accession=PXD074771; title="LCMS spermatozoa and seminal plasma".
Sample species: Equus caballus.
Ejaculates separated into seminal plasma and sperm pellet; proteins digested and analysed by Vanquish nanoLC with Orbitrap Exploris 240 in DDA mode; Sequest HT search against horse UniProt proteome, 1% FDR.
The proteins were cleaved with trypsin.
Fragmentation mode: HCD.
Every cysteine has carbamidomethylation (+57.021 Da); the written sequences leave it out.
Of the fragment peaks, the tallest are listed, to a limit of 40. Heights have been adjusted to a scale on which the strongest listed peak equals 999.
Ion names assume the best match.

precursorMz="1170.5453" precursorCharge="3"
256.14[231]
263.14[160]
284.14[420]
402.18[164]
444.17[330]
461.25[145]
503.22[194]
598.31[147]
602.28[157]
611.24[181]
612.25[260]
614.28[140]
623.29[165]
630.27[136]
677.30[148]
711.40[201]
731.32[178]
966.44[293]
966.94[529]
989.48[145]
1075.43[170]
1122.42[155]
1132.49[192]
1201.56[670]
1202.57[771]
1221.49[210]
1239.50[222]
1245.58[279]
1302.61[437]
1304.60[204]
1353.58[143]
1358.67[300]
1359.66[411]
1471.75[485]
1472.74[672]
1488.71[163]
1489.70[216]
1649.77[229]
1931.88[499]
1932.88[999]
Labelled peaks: none
Best candidate: no peptide assigned
Neutral mass: 3508.614 Da